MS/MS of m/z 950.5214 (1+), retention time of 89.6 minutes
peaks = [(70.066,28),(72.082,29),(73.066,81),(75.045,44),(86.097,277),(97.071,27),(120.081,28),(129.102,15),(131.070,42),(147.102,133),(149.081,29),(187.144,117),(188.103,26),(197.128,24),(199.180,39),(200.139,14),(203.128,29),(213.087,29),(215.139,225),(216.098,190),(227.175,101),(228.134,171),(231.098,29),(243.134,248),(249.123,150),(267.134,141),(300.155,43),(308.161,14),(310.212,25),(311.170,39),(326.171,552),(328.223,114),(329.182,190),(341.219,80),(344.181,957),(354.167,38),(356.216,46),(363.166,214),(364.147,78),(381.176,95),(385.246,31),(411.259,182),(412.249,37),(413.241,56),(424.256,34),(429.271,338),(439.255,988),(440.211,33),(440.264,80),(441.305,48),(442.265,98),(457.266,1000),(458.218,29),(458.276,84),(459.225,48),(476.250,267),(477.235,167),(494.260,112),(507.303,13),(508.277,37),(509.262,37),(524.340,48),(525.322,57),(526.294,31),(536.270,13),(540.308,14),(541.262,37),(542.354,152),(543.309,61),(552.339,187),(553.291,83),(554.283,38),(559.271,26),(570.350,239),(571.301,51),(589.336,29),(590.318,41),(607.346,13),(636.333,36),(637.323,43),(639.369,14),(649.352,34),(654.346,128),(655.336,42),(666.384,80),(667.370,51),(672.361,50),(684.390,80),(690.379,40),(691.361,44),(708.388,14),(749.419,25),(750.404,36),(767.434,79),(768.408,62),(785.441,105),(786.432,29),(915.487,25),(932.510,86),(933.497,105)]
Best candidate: IETIINTF (99%)
Modified residues: none | Molecular formula: C44H71N9O14 | Error: +2.2 ppm | Share of listed intensity explained: 72% | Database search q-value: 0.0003 | Residues the ladder does not order: I1-E2
Assignments: y2 at 267.134 | y3 at 381.176 | y4 at 494.260 | y5 at 607.346 | y6 at 708.388 | b2 at 243.134 | b3 at 344.181 | b4 at 457.266 | b5 at 570.350 | b6 at 684.390 | b7 at 785.441 | y2-H2O at 249.123 | y3-H2O at 363.166 | y4-H2O at 476.250 | y4-NH3 at 477.235 | y5-H2O at 589.336 | y5-NH3 at 590.318 | y6-H2O at 690.379 | y6-NH3 at 691.361 | b4-H2O at 439.255 | b5-H2O at 552.339 | b6-H2O at 666.384 | b6-NH3 at 667.370 | b7-H2O at 767.434 | b7-NH3 at 768.408 | a2 at 215.139 | a4 at 429.271 | a5 at 542.354 | precursor-H2O at 932.510 | precursor-NH3 at 933.497 | internal NT-CO at 188.103 | internal II-CO at 199.180 | internal IN-CO at 200.139 | internal ET-H2O at 213.087 | internal NT at 216.098 | internal II at 227.175 | internal IN at 228.134 | internal ET at 231.098 | internal TII-H2O at 310.212 | internal INT-H2O at 311.170 | internal TII at 328.223 | internal INT at 329.182 | internal IIN at 341.219 | internal TIIN at 442.265 | imm L/I at 86.097 | imm F at 120.081

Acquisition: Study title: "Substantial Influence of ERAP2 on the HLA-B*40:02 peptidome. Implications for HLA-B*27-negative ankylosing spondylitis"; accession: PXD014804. The sample was obtained from Homo sapiens. Recorded for this sample: strain: HMy2.C1R transfected with HLA-B*40:02; material: B lymphoblastoid cells; extract: HLA class I-bound peptides (W6/32 immunoaffinity, acid elution). No protease was added before measurement. MS instrument: Q Exactive | fragmentation: HCD.